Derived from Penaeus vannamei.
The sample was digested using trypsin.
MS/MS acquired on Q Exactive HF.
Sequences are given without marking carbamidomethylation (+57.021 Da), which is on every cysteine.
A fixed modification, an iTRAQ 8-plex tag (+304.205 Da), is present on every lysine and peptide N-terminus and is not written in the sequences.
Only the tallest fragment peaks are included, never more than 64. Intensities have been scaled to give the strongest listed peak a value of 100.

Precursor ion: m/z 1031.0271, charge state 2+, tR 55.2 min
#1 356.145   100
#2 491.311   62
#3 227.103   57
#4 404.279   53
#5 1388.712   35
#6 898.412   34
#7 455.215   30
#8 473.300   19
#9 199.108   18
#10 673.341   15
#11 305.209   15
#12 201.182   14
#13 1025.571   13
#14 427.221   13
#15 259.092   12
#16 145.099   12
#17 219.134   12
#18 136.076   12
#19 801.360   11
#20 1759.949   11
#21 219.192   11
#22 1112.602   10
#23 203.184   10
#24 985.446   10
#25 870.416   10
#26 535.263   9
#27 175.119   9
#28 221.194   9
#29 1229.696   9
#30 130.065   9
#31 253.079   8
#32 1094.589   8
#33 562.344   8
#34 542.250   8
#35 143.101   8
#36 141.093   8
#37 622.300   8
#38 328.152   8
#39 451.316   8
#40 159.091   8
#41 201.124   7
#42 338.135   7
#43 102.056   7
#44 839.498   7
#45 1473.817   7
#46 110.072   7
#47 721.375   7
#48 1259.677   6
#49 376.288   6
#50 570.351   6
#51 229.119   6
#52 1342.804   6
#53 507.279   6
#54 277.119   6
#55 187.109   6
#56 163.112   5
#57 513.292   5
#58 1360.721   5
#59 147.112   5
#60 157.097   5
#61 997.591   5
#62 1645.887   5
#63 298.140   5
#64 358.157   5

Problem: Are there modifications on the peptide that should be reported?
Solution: None to report.

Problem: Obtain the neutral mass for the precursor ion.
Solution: (m/z − 1.00728) × 2 = 2060.040 Da.

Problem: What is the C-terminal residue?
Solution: Leucine or isoleucine, i.e. L/I.

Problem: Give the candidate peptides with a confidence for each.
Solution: VSPPPGWSFEPEEVSL
Reliability: very high

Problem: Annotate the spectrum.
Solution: 102.056: immonium E; 159.091: immonium W; 201.124: y2-H2O; 219.134: y2; 305.209: cleaved tag; 338.135: int. EPE-H2O; 356.145: int. EPE; 358.157: int. EEV; 376.288: a1; 404.279: b1; 455.215: int. PEEV; 473.300: b2-H2O; 491.311: b2; 535.263: int. PPPGW; 570.351: b3-H2O; 622.300: int. PPPGWS; 673.341: y6; 839.498: b6; 1025.571: b7; 1094.589: b8-H2O; 1112.602: b8; 1259.677: b9; 1360.721: a10; 1388.712: b10

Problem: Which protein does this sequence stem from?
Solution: Putative nodal modulator 1 (C7M84_018003, A0A423SIM0), residues 82 to 97.

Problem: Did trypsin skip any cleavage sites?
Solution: None present.

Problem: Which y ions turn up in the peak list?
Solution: y2 and y6.

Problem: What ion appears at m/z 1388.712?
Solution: m/z 1388.712 corresponds to b10, i.e. the first 10 residues (VSPPPGWSFE), charge 1+.